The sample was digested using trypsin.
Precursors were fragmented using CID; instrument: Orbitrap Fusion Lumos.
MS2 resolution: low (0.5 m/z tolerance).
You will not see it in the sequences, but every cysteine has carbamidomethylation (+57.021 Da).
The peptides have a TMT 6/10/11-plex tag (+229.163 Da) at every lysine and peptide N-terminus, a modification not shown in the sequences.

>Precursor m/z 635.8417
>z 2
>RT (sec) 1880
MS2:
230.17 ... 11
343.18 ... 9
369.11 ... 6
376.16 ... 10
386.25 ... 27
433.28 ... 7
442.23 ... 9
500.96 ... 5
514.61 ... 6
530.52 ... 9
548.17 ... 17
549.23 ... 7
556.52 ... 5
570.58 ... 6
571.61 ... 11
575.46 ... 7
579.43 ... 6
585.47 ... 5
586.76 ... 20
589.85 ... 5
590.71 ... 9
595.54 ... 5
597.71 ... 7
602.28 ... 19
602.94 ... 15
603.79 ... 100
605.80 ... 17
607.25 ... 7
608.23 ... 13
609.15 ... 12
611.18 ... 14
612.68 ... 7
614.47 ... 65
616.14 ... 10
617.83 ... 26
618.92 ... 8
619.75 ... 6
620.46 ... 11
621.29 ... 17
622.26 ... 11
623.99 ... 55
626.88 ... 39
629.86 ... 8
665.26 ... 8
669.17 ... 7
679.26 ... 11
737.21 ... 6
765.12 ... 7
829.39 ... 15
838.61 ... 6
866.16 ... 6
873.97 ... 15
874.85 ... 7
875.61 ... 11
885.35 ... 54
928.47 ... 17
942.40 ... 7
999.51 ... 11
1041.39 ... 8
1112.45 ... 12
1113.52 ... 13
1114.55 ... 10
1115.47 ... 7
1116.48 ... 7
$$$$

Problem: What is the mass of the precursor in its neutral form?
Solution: Multiplying (m/z − 1.00728) by 2 gives a neutral mass of 1269.669 Da.

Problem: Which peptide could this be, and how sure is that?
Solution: LVCPADNPR 0.99

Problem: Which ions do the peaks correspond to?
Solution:
| m/z | ion |
|---|---|
| 343.18 | b1+ |
| 386.25 | y3+ |
| 442.23 | b2+ |
| 602.28 | b3+ |
| 626.88 | p-H2O++ |
| 829.39 | y7+ |
| 885.35 | b6+ |
| 928.47 | y8+ |
| 999.51 | b7+ |